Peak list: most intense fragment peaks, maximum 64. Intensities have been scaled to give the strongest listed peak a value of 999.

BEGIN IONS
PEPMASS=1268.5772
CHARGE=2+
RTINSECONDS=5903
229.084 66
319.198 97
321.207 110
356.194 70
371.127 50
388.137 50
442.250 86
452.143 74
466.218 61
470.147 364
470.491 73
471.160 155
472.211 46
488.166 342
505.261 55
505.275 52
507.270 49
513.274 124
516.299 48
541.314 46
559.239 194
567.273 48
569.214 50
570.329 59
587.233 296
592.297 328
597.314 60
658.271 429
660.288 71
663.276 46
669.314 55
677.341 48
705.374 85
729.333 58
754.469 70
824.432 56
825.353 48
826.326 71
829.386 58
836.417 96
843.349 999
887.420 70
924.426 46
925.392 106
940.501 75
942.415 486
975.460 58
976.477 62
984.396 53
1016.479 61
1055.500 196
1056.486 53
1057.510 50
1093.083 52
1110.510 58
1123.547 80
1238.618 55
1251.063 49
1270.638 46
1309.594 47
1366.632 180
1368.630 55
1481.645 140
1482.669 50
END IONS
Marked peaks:
| m/z | ion |
|---|---|
| 319.198 | y3 +TAK |
| 505.261 | y5 +GE |
| 592.297 | y6 +S |
| 705.374 | y7 +L |
| 836.417 | y8 +M |
| 1123.547 | y10 +C[+71.0371]I |
| 1309.594 | y12 +AD |
| 1366.632 | y13 +G |
| 1481.645 | y14 +D |
| 975.460 | y19++ |
| 229.084 | b2 +[+27.9949]-AE |
| 488.166 | b5 +GSD |
| 587.233 | b6 +V |
| 658.271 | b7 +A |
| 843.349 | b9 +NA |
| 942.415 | b10 +V |
| 1055.500 | b11 +L |
| 1016.479 | y20-NH3++ |
| 470.147 | b5-H2O |
| 569.214 | b6-H2O |
| 825.353 | b9-H2O |
| 826.326 | b9-NH3 |
| 925.392 | b10-NH3 |
| 559.239 | a6 |
| 356.194 | internal-VANA |
Potential peptides:
1. [+27.9949]-AEGSDVANAVLDGADC[+71.0371]IMLSGETAK 90%
Modifications: formylation on the N-terminus and propionamide on C16 | Elemental formula: C103H170N28O42S2 | Calculated mass: 2535.1469 Da | Mass error: -2.8 ppm | Share of listed intensity explained: 67% | Cleavages seen: 15 of 24 | From protein: Pyruvate kinase PKM (PKM, P14618) | Protein positions: 343-367 | Protein's organism: Homo sapiens | Precursor neutral mass: 2535.140 Da | Order not fixed by the main ion series: A1-E2, G3-D5, N8-A9, A14-D15, C16-I17, G21-E22, T23-K25

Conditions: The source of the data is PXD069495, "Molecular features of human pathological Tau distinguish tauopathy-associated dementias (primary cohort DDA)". This sample is of Homo sapiens origin. Peptides were produced with trypsin as the protease. Tandem mass spectra were obtained on timsTOF Pro.